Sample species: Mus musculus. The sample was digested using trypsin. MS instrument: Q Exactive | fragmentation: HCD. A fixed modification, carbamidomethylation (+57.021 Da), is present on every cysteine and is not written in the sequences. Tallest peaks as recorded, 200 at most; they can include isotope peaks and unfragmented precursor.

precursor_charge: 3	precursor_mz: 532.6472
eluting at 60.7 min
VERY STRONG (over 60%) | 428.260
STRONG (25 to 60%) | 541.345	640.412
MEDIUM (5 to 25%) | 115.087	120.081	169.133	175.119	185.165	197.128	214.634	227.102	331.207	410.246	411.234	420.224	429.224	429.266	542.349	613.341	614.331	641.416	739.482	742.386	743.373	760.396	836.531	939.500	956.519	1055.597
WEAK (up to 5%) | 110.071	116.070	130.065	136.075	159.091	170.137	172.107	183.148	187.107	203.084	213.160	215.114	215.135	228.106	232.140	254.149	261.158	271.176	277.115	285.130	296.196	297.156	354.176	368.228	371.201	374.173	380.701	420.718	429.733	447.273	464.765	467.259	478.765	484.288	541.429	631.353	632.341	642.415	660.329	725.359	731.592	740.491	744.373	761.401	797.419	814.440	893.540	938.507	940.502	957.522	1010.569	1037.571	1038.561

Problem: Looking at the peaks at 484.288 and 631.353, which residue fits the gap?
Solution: Here the gap is 147.065, a match for phenylalanine (F) with its residue mass of 147.068.

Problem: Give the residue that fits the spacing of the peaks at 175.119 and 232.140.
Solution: Here the gap is 57.021, a match for glycine (G) with its residue mass of 57.021.

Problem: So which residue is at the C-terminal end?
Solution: Arginine, symbol R.

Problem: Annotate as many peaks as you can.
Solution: y_1 +R = 175.119, y_2 +G = 232.140, y_3 +V = 331.207, y_4 +P = 428.260, y_4++ = 214.634, y_5 +I = 541.345, y_5++ = 271.176, y_6 +V = 640.412, y_7 +V = 739.482, y_8 +P = 836.531, b_2 +QK[GG] = 371.201, b_3 +L = 484.288, b_4 +F = 631.353, b_5 +E = 760.396, b_5++ = 380.701, b_6++ +P = 429.224, b_7 +V = 956.519, b_7++ = 478.765, y_2-NH3 = 215.114, y_4-NH3 = 411.234, b_2-NH3 = 354.176, b_3-NH3 = 467.259, b_4-H2O = 613.341, b_4-NH3 = 614.331, b_5-H2O = 742.386, b_5-NH3 = 743.373, b_6-H2O++ = 420.224, b_6-NH3++ = 420.718, b_7-H2O = 938.507, b_7-NH3 = 939.500, b_8-H2O = 1037.571, b_8-NH3 = 1038.561, internal PV-CO = 169.133, internal VI-CO = 185.165, internal PV = 197.128, internal VI = 213.160, internal EP = 227.102, internal PVG = 254.149, internal LF = 261.158, internal FE = 277.115, internal PVV = 296.196, internal FEP = 374.173, internal K[GG]LFE = 632.341, immonium F = 120.081, internal PV-CO isotope = 170.137, y_4++ isotope = 215.135, internal EP isotope = 228.106, y_4 isotope = 429.266, y_5 isotope = 542.349, y_6 isotope = 641.416, y_6 2nd isotope = 642.415, y_7 isotope = 740.491, b_5-NH3 isotope = 744.373, b_5 isotope = 761.401, b_7-NH3 isotope = 940.502, b_7 isotope = 957.522

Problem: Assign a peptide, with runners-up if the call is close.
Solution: QK[GG]LFEPVVIPVGR [99%]

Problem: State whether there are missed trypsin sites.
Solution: It has none.